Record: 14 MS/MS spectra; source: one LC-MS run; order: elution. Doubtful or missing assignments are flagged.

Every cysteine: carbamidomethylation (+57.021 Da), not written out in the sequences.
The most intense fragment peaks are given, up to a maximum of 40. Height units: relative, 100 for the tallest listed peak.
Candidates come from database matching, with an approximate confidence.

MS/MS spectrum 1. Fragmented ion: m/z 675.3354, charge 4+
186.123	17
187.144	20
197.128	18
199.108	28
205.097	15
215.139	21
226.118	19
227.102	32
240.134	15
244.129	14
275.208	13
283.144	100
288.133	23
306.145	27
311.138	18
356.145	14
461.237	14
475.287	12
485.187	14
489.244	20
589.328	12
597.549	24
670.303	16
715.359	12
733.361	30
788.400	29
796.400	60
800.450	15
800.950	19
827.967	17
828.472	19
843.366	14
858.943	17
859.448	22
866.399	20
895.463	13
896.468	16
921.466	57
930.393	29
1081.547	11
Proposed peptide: FYPEEEGKPVGIDKADPAYDEAKK isolated at M+2 - tentative
Assigned peaks: [(275.208, "y2+"), (283.144, "a2+"), (311.138, "b2+"), (356.145, "PEE internal"), (461.237, "y8++"), (475.287, "y4+"), (485.187, "PEEE internal"), (670.303, "PEEEGK internal"), (858.943, "y16++"), (859.448, "y16++ 13C"), (921.466, "y8+")]

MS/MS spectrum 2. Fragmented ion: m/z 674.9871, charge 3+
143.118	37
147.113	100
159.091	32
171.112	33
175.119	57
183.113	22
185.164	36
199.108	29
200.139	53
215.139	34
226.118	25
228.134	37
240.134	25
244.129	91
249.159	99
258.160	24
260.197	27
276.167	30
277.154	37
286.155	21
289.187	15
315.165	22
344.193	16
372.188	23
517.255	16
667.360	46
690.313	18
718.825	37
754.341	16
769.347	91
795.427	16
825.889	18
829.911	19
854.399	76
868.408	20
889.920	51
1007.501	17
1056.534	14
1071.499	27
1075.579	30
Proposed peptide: SGVAGITGGSSDMRDVENAAK isolated at M+1 - fairly confident
Formula: C80H136N26O33S
Explained intensity: 55%
Assigned peaks: [(143.118, "VA-CO internal"), (147.113, "y1+"), (171.112, "VA internal"), (200.139, "y2-H2O+"), (215.139, "IT internal"), (226.118, "b3-H2O+"), (228.134, "GVA internal"), (244.129, "b3+"), (289.187, "y3+"), (315.165, "b4+"), (344.193, "a5+"), (372.188, "b5+"), (517.255, "y9++"), (690.313, "y13++"), (718.825, "y14++"), (769.347, "y15++"), (825.889, "y16++"), (854.399, "y17++"), (889.920, "y18++")]

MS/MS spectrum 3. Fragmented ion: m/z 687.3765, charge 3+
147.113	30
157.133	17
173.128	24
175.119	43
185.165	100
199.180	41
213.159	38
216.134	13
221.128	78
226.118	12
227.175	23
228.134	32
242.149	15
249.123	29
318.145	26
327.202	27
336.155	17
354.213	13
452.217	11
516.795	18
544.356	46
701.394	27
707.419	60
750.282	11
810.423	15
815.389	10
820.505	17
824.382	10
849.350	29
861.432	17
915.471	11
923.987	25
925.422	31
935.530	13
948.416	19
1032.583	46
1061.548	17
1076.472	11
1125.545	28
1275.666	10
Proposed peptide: VINLSKENEPDIYGAIKR isolated at M+1 - confident
Formula: C91H151N25O29
Explained intensity: 51%
Assigned peaks: [(175.119, "y1+"), (185.165, "a2+"), (213.159, "b2+"), (216.134, "SK internal"), (228.134, "IN internal"), (242.149, "GAI internal"), (327.202, "b3+"), (354.213, "y6++"), (516.795, "y9++"), (544.356, "y5+"), (707.419, "y6+"), (810.423, "y14++"), (820.505, "y7+"), (915.471, "y16-NH3++"), (923.987, "y16++"), (935.530, "y8+"), (1032.583, "y9+"), (1275.666, "y11+")]

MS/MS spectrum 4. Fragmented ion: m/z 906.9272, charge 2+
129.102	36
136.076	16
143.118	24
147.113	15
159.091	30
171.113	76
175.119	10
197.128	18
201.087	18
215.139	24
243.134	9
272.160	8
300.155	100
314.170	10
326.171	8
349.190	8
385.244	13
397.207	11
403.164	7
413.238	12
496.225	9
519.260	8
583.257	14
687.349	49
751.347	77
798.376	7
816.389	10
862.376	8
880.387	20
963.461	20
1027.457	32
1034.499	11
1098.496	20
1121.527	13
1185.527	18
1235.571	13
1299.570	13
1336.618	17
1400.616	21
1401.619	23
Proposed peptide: VAEITNSAFEPSSMMAK - confident
Formula: C77H125N19O27S2
Explained intensity: 72%
Assigned peaks: [(129.102, "y1-H2O+"), (143.118, "a2+"), (147.113, "y1+"), (171.113, "b2+"), (197.128, "IT-H2O internal"), (201.087, "AE internal"), (215.139, "IT internal"), (243.134, "EI internal"), (272.160, "a3+"), (300.155, "b3+"), (314.170, "AEI internal"), (349.190, "y3+"), (385.244, "a4+"), (403.164, "PSSM internal"), (413.238, "b4+"), (751.347, "y7+"), (862.376, "y8-H2O+"), (880.387, "y8+"), (1027.457, "y9+"), (1098.496, "y10+"), (1185.527, "y11+"), (1299.570, "y12+"), (1400.616, "y13+"), (1401.619, "y13+ 13C")]

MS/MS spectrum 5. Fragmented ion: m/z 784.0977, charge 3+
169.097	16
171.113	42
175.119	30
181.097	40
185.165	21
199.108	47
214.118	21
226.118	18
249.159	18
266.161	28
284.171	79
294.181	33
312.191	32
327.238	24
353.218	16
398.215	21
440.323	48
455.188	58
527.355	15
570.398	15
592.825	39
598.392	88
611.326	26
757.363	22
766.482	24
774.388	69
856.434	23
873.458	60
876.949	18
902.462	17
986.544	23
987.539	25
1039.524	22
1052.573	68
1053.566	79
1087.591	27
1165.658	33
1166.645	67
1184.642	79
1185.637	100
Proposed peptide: KVVISAPAGN[Deamidated]DLPTIVYNVNHK - fairly confident
Formula: C106H172N28O32
Explained intensity: 82%
Assigned peaks: [(169.097, "AP internal"), (171.113, "PT-CO internal"), (181.097, "PT-H2O internal"), (199.108, "PT internal"), (214.118, "NV internal"), (226.118, "PAG internal"), (266.161, "y2-H2O+"), (284.171, "y2+"), (294.181, "LPT-H2O internal"), (312.191, "LPT internal"), (327.238, "b3+"), (398.215, "y3+"), (440.323, "b4+"), (527.355, "b5+"), (570.398, "a6+"), (592.825, "y10++"), (598.392, "b6+"), (611.326, "y5+"), (757.363, "y6-NH3+"), (766.482, "b8+"), (774.388, "y6+"), (856.434, "y7-NH3+"), (873.458, "y7+"), (876.949, "y16++"), (986.544, "y8+"), (987.539, "y8+ 13C"), (1053.566, "b11+"), (1087.591, "y9+"), (1166.645, "b12+"), (1184.642, "y10+"), (1185.637, "y10+ 13C")]

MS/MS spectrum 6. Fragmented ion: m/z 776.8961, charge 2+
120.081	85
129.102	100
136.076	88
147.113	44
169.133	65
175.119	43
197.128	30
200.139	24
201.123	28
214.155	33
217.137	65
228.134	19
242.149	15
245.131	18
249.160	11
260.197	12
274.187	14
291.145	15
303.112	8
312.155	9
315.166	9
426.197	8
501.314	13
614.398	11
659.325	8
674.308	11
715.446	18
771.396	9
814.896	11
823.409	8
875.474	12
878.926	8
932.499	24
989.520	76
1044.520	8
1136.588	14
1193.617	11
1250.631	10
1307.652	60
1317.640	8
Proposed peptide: IMGGGFGGCTINLVR isolated at M+1 - confident
Formula: C66H110N20O19S2
Explained intensity: 49%
Assigned peaks: [(120.081, "immonium F"), (175.119, "y1+"), (200.139, "IN-CO internal"), (217.137, "a2+"), (228.134, "IN internal"), (245.131, "b2+"), (274.187, "y2+"), (303.112, "MGGG internal"), (501.314, "y4+"), (614.398, "y5+"), (715.446, "y6+"), (875.474, "y7+"), (932.499, "y8+"), (989.520, "y9+"), (1136.588, "y10+"), (1193.617, "y11+"), (1250.631, "y12+"), (1307.652, "y13+")]

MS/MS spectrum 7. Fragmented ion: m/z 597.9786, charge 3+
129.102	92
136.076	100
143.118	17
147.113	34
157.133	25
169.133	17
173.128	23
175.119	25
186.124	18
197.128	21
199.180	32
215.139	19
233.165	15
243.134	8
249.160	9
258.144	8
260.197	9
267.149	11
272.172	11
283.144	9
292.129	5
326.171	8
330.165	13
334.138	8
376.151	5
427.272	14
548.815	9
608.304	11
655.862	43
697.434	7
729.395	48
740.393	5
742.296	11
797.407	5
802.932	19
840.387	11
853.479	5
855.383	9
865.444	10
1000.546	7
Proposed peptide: DAFFDVQDRPVIVGGR isolated at M+1 - leaning; DAFFDVENRPVIVGGR isolated at M+1 - doubtful
Assigned peaks, taking the likeliest candidate: [(175.119, "y1+"), (334.138, "b3+"), (427.272, "y8++"), (548.815, "y10++"), (655.862, "y12++"), (697.434, "y7+"), (729.395, "y13++"), (802.932, "y14++")]

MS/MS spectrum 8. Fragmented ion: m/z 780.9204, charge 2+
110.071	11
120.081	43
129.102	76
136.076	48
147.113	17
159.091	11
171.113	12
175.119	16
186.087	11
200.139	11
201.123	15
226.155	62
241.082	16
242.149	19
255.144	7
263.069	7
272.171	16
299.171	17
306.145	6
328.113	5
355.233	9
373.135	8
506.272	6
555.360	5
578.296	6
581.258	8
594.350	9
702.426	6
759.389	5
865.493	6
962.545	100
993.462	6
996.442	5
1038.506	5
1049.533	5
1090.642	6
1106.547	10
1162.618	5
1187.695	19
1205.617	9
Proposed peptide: AVAIVLDDAVYSAPR isolated at M+1 - fairly confident
Formula: C70H114N18O22
Explained intensity: 23%
Assigned peaks: [(136.076, "immonium Y"), (171.113, "b2+"), (175.119, "y1+"), (242.149, "b3+"), (255.144, "y2-NH3+"), (272.171, "y2+"), (355.233, "b4+"), (993.462, "y9+"), (1106.547, "y10+"), (1205.617, "y11+")]

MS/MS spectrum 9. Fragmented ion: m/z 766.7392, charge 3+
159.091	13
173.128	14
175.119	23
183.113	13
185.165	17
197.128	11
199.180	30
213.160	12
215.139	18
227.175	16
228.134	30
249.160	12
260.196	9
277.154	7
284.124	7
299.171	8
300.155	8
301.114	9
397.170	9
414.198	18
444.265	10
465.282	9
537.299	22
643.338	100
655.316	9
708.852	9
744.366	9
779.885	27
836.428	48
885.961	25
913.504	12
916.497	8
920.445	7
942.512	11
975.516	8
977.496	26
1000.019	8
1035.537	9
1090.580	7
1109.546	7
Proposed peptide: LNADLVIASDPDADRLAIVCR isolated at M+1 - confident
Formula: C97H165N29O33S
Explained intensity: 63%
Assigned peaks: [(175.119, "y1+"), (185.165, "LV-CO internal"), (213.160, "LV internal"), (228.134, "b2+"), (284.124, "PDA internal"), (299.171, "b3+"), (300.155, "ADL internal"), (301.114, "NAD internal"), (397.170, "b4-NH3+"), (414.198, "b4+"), (444.265, "y7++"), (537.299, "y9++"), (643.338, "y11++"), (744.366, "y13++"), (779.885, "y14++"), (836.428, "y15++"), (885.961, "y16++"), (942.512, "y17++"), (1000.019, "y18++"), (1035.537, "y19++")]

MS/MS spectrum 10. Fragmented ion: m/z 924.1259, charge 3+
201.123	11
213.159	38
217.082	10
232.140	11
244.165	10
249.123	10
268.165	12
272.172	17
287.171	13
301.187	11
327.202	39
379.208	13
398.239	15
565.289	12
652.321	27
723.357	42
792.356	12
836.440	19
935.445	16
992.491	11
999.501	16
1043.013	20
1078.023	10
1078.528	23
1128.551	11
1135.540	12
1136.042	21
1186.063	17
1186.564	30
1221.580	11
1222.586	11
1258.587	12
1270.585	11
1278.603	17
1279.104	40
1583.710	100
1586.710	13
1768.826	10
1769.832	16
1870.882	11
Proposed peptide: LVNATDATLTGKPNDEEYLASWFGR isolated at M+2 - confident
Formula: C123H186N32O41
Explained intensity: 79%
Assigned peaks: [(213.159, "b2+"), (217.082, "TD internal"), (232.140, "y2+"), (287.171, "TGK internal"), (327.202, "b3+"), (379.208, "y3+"), (398.239, "b4+"), (565.289, "y4+"), (652.321, "y5+"), (723.357, "y6+"), (792.356, "y13++"), (836.440, "y7+"), (935.445, "y16++"), (999.501, "y8+"), (1078.023, "y19++"), (1078.528, "y19++ 13C"), (1128.551, "y9+"), (1135.540, "y20++"), (1136.042, "y20++ 13C"), (1186.063, "y21++"), (1186.564, "b22-H2O++"), (1221.580, "y22++"), (1278.603, "y23++"), (1279.104, "y23++ 13C"), (1583.710, "y13+"), (1768.826, "y15+"), (1769.832, "y15+ 13C")]

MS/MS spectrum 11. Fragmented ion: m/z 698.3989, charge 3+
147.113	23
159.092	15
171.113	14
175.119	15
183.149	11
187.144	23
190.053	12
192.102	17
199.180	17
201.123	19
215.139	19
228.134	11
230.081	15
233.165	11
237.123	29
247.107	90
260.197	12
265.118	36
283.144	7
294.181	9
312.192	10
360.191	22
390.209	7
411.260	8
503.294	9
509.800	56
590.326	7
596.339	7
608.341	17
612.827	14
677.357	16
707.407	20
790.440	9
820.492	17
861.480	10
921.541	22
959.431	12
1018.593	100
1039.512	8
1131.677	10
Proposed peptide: IPLKELSSYSIALSSITGGR isolated at M+1 - tentative; IPLKELSSYSIALSSLTGGR isolated at M+1 - tentative
Assigned peaks, taking the likeliest candidate: [(175.119, "y1+"), (183.149, "a2+"), (390.209, "y4+"), (503.294, "y5+"), (590.326, "y6+"), (612.827, "y12++"), (677.357, "y7+"), (790.440, "y8+"), (861.480, "y9+")]

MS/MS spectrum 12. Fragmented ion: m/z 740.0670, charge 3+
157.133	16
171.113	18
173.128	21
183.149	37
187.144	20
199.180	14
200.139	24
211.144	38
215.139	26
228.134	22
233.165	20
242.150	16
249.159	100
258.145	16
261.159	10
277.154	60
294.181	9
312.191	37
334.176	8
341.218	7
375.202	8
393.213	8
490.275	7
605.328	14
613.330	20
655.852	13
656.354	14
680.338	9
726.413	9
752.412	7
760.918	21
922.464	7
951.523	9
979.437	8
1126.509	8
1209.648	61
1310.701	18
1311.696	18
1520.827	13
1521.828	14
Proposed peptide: LYLGSYPITPATDVLHELSK isolated at M+1 - fairly confident
Formula: C103H161N23O31
Explained intensity: 73%
Assigned peaks: [(171.113, "LG internal"), (183.149, "PI-CO internal"), (187.144, "IT-CO internal"), (211.144, "PI internal"), (215.139, "IT internal"), (249.159, "a2+"), (258.145, "LGS internal"), (277.154, "b2+"), (294.181, "PIT-H2O internal"), (312.191, "PIT internal"), (334.176, "YLG internal"), (605.328, "y11++"), (613.330, "y5+"), (655.852, "y12++"), (656.354, "y12++ 13C"), (726.413, "y6+"), (752.412, "y14-NH3++"), (760.918, "y14++"), (1209.648, "y11+"), (1310.701, "y12+"), (1311.696, "y12+ 13C"), (1520.827, "y14+"), (1521.828, "y14+ 13C")]

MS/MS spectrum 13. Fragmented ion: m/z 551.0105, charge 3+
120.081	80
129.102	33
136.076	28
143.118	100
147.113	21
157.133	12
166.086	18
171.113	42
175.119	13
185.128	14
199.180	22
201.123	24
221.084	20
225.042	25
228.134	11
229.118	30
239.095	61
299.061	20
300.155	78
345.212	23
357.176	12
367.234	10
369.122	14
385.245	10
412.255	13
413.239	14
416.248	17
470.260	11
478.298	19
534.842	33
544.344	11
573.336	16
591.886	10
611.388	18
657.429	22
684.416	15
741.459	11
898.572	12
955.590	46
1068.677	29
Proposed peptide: GIIDAILGGAILKAPTK - leaning
Assigned peaks: [(129.102, "y1-H2O+"), (143.118, "a2+"), (147.113, "y1+"), (171.113, "b2+"), (228.134, "LGG internal"), (300.155, "IDA internal"), (345.212, "y3+"), (413.239, "IIDA internal"), (416.248, "y4+"), (470.260, "b5+"), (478.298, "y10++"), (534.842, "y11++"), (544.344, "y5+"), (657.429, "y6+"), (684.416, "y14++"), (898.572, "y9+"), (955.590, "y10+"), (1068.677, "y11+")]

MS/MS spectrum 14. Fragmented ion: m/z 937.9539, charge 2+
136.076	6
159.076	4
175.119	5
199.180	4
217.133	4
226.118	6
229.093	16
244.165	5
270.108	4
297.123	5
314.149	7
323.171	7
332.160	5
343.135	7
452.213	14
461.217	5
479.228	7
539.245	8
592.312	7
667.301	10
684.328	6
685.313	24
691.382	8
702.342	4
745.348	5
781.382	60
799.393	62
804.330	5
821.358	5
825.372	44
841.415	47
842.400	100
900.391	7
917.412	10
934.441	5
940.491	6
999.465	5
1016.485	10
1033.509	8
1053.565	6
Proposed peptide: NNNPFSFLVPPQ[Deamidated]ESQR - doubtful; NNNPFSFLVPPQESQ[Deamidated]R - doubtful; NNNPFSFLVPPQESQR isolated at M+1 - doubtful; NNNPFSFLVPPQESQR[Deamidated] - doubtful
Assigned peaks, taking the likeliest candidate: [(175.119, "y1+"), (229.093, "b2+"), (314.149, "PFS-H2O internal"), (332.160, "PFS internal"), (343.135, "b3+"), (479.228, "PFSF internal"), (592.312, "y10-H2O++"), (691.382, "PFSFLV internal"), (745.348, "y6+"), (804.330, "b7-NH3+"), (821.358, "b7+"), (825.372, "y7-NH3+"), (842.400, "y7+"), (917.412, "b8-NH3+"), (934.441, "b8+"), (1016.485, "b9-NH3+"), (1033.509, "b9+")]

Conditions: The peptides result from digestion with trypsin. The measurements were made on Q Exactive HF.